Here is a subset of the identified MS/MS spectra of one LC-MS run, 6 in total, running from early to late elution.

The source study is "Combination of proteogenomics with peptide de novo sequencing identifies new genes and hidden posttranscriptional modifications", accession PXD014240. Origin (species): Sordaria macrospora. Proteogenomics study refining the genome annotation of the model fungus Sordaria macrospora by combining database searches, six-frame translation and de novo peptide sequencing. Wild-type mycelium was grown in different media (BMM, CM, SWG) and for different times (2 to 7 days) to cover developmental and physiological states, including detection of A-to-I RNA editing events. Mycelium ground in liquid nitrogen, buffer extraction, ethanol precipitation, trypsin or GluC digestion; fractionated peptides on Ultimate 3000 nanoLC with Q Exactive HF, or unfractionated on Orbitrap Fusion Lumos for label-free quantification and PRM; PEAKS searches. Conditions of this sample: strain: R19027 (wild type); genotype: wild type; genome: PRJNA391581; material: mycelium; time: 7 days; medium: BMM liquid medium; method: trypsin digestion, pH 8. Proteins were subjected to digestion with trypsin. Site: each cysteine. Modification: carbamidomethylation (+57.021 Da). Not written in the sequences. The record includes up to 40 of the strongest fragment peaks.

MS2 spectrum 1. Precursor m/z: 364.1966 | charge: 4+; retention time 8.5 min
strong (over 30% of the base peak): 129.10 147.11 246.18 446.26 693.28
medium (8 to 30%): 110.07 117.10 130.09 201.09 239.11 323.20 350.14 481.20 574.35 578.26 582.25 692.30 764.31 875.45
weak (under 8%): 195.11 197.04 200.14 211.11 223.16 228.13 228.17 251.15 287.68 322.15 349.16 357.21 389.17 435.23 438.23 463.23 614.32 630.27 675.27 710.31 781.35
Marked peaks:
ion	m/z
y1	147.11
y2	246.18
y4	446.26
y5	574.35
y5++	287.68
y6++	323.20
y8	875.45
y8++	438.23
b2	228.13
y1-H2O	129.10
y1-NH3	130.09
y2-H2O	228.17
y3-H2O	357.21
b2-NH3	211.11
a2	200.14
int. AE	201.09
int. HI-CO	223.16
int. TH	239.11
int. HI	251.15
int. HIDD	481.20
imm(H)	110.07
Candidate: VQTHIDDAKAEVK, 0.99
Modified residues: none
Calculated monoisotopic mass: 1452.7573 Da
Backbone bonds with an ion: 7 of 12

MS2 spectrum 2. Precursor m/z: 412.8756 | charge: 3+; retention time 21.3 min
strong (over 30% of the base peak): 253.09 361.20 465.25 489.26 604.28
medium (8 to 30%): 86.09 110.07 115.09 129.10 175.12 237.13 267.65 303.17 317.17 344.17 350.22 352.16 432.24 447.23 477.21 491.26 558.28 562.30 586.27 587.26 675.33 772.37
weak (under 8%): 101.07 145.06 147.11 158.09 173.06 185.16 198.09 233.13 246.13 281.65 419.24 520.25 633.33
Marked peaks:
ion	m/z
y1	175.12
y2	361.20
y4	604.28
y5	675.33
b5	562.30
b5++	281.65
b6	633.33
b6++	317.17
y1-NH3	158.09
y2-NH3	344.17
y4-H2O	586.27
y4-NH3	587.26
int. KM(ox)KS	491.26
Candidate: AKM(ox)KSANEWR, 0.90
Modified residues: oxidation on M3
Calculated monoisotopic mass: 1235.6081 Da
Backbone bonds with an ion: 4 of 9

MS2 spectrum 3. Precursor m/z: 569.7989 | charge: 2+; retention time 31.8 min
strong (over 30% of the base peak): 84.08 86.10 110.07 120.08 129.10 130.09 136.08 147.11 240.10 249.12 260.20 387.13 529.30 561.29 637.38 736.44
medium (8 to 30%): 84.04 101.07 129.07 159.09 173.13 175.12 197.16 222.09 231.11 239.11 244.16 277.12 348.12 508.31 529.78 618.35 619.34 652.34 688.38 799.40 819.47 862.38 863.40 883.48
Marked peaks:
ion	m/z
y1	147.11
y2	260.20
y4	508.31
y1-H2O	129.10
y1-NH3	130.09
y5-H2O	618.35
y5-NH3	619.34
b2-H2O	239.11
b2-NH3	240.10
b3-NH3	387.13
b7-NH3	862.38
a1	101.07
p-NH3++	561.29
int. TF-H2O	231.11
int. TF	249.12
imm(Q-NH3)	84.04
imm(K-NH3)	84.08
imm(L/I)	86.10
imm(F)	120.08
Candidate: QQM(ox)VQTFLK, 0.90
Modified residues: oxidation on M3
Calculated monoisotopic mass: 1137.5852 Da
Backbone bonds with an ion: 3 of 8

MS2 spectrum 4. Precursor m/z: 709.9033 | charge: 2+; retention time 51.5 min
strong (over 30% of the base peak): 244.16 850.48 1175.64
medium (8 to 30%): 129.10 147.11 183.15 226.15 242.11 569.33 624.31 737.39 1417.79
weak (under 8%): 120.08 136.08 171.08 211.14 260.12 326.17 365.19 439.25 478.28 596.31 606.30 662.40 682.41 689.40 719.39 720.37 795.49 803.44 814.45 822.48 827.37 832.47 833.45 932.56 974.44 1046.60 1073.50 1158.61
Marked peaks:
ion	m/z
y1	147.11
y2	244.16
y5	569.33
y6	682.41
y7	795.49
y8	932.56
y9	1046.60
b3	260.12
b6	624.31
b7	737.39
b8	850.48
b11	1175.64
y1-H2O	129.10
y2-H2O	226.15
b2-H2O	171.08
b3-H2O	242.11
b6-H2O	606.30
b7-H2O	719.39
b7-NH3	720.37
b8-H2O	832.47
b8-NH3	833.45
b11-NH3	1158.61
a6	596.31
a8	822.48
int. LP-CO	183.15
int. LP	211.14
int. PLD	326.17
int. LNH	365.19
int. LPLD	439.25
int. LNHL	478.28
Candidate: STALNHLLPLDPK, 0.99
Modified residues: none
Calculated monoisotopic mass: 1417.7929 Da
Backbone bonds with an ion: 8 of 12

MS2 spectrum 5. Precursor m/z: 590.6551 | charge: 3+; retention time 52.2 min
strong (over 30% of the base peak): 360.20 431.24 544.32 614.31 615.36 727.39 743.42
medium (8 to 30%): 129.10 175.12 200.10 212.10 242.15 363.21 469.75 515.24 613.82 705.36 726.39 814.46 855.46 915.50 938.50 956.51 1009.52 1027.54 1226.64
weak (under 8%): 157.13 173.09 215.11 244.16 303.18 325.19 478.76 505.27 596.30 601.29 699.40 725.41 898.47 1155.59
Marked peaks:
ion	m/z
y1	175.12
y3	303.18
y4	360.20
y5	431.24
y6	544.32
y7	615.36
y8	743.42
y9	814.46
y10	915.50
b5	515.24
b6	614.31
b7	727.39
b8	855.46
b9	956.51
b9++	478.76
b10	1027.54
b12	1226.64
b12++	613.82
y2-NH3	215.11
y8-NH3	726.39
y10-NH3	898.47
b6-H2O	596.30
b9-H2O	938.50
b9-H2O++	469.75
b10-H2O	1009.52
b10-H2O++	505.27
a7	699.40
int. TA	173.09
int. AQ	200.10
int. LQ	242.15
Candidate: KDAAEVLQTAQAIAGAGR, 0.99
Modified residues: none
Calculated monoisotopic mass: 1768.9432 Da
Backbone bonds with an ion: 12 of 17

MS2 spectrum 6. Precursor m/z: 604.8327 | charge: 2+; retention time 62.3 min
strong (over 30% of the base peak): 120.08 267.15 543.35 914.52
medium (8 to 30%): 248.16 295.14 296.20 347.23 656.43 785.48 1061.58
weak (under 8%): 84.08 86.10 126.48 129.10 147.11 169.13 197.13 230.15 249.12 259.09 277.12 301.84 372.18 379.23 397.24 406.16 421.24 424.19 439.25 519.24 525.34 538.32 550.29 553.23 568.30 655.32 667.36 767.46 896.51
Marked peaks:
ion	m/z
y1	147.11
y2	248.16
y3	347.23
y5	543.35
y6	656.43
y7	785.48
y8	914.52
y9	1061.58
b2	295.14
b3	424.19
b4	553.23
y1-H2O	129.10
y2-H2O	230.15
y5-H2O	525.34
y7-H2O	767.46
y8-H2O	896.51
a2	267.15
int. PV-CO	169.13
int. PV	197.13
int. FE-CO	249.12
int. EE	259.09
int. FE	277.12
int. PVV	296.20
int. EEL	372.18
int. PVVT	397.24
int. FEE	406.16
int. FEEL	519.24
imm(K-NH3)	84.08
imm(L/I)	86.10
imm(F)	120.08
Candidate: FFEELPVVTK, 0.99
Modified residues: none
Calculated monoisotopic mass: 1207.6489 Da
Backbone bonds with an ion: 8 of 9